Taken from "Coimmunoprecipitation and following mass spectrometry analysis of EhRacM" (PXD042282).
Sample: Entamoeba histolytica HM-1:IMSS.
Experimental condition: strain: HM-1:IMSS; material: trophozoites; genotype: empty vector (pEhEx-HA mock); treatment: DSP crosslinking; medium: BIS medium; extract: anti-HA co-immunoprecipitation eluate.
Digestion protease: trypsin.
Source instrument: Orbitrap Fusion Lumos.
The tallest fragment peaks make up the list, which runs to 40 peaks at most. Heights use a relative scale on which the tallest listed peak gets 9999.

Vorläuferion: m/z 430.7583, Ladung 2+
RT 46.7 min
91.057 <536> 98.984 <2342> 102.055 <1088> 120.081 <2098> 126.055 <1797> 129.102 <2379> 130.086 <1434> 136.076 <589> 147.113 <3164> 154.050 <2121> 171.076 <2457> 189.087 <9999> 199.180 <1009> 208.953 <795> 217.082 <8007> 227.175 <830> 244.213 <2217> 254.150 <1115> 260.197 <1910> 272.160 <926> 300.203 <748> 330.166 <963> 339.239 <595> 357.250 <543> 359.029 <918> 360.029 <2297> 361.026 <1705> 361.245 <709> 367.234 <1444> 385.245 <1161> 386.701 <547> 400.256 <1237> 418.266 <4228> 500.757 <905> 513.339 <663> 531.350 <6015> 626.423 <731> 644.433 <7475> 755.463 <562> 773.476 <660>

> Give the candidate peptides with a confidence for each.
SEILGTIK 99%

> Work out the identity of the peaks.
immonium E	102.055
y(1)-18	129.102
y(1)-17	130.086
y(1)	147.113
a(2)	189.087
internal IL-28	199.180
b(2)	217.082
internal IL	227.175
internal LGT-18	254.150
y(2)	260.197
internal LGT	272.160
b(3)	330.166
y(3)	361.245
internal ILGT	385.245
y(4)-18	400.256
y(4)	418.266
y(5)-18	513.339
y(5)	531.350
y(6)-18	626.423
y(6)	644.433
y(7)-18	755.463
y(7)	773.476

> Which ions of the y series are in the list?
y1, y2, y3, y4, y5, y6 and y7.

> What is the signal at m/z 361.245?
The identity of the m/z 361.245 peak is y(3): the last 3 residues (TIK), charge 1+.

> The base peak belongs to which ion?
Ion a(2) is the peak at m/z 189.087: the first 2 residues (SE), charge 1+, minus CO.